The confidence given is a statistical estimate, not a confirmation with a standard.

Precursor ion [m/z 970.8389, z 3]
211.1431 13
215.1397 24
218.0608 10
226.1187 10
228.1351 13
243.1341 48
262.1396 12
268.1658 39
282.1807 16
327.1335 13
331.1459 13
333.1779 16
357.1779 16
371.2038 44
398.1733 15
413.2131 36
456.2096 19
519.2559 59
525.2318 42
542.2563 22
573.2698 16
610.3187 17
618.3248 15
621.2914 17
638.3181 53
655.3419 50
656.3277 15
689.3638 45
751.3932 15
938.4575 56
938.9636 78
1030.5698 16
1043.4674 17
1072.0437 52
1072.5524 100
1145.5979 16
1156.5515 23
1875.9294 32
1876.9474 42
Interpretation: IENANLIPAVPDDKFQDLLDAVWADK (secure)
PTMs: none | Calculated monoisotopic mass: 2909.4811 Da | Mass error: +4.7 ppm | Matched intensity: 82% | Cleavages seen: 13 of 25 | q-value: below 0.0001 | Source protein: Thrombospondin-1 (Thbs1, P35441) | Location: 61-86 | Taxon: Mus musculus | Precursor neutral mass: 2909.495 Da
Marked peaks: y19 2+ M+1 1072.5524 | y16 2+ M+1 938.9636 | y4 519.2559 | y16 2+ 938.4575 | b6-NH3 638.3181 | y19 2+ 1072.0437 | b6 655.3419 | b2 243.1341 | y6 689.3638 | y16 M+1 1876.9474 | b5-NH3 525.2318 | int. PAV 268.1658 | int. NANL 413.2131 | y16 1875.9294 | a2 215.1397 | b5 542.2563 | int. PDDK 456.2096 | y10 1145.5979 | y9 1030.5698 | b3 357.1779 | y3 333.1779 | int. IPA 282.1807 | y5 618.3248 | b7-NH3 751.3932 | int. NL 228.1351 | int. IP 211.1431 | y2 262.1396

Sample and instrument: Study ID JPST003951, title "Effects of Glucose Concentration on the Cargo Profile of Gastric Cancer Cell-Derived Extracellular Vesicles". In terms of species, the sample is from Mus musculus. Sample details: strain: GAN-KP gastric cancer cells; material: extracellular vesicles from conditioned medium. The enzyme used for digestion was trypsin. Tandem mass spectra were obtained on Q Exactive.